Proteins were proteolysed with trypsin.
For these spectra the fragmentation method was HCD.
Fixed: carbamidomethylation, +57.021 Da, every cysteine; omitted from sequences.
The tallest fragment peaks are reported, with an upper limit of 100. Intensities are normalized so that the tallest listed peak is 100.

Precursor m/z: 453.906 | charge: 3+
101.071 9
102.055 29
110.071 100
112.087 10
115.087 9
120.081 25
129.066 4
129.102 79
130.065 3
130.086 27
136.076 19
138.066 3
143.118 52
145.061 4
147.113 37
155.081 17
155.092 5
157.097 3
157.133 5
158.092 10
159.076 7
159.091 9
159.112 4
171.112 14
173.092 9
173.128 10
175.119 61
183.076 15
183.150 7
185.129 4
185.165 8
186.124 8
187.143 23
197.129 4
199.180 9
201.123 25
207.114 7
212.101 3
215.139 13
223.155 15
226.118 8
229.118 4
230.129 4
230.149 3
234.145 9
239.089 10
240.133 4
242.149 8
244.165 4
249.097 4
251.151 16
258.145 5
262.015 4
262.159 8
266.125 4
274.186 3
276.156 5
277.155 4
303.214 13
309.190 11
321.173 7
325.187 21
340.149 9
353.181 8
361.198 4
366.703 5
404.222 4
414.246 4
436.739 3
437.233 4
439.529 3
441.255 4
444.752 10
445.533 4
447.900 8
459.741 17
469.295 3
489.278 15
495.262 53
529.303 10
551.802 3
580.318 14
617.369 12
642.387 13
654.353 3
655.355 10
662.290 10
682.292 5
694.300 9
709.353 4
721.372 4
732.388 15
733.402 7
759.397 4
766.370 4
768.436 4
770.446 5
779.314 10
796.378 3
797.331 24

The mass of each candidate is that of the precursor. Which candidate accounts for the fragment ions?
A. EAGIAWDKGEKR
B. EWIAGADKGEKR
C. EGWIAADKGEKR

Answer: A
The number of matched b and y ions is 10 for A, 7 for B and 7 for C.

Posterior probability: 99%
Marked peaks: y1+ 175.119, y2+ 303.214, y4+ 489.278, y5+ 617.369, y5++ 309.190, y6++ 366.703, y7++ 459.741, y8++ 495.262, y9++ 551.802, y10++ 580.318, y1-NH3+ 158.092, y3-H2O+ 414.246, b2-H2O+ 183.076, b4-H2O+ 353.181, a1+ 102.055, a2+ 173.092, precursor-H2O+++ 447.900, AGI internal 242.149, immonium R-NH3 112.087, immonium W 159.091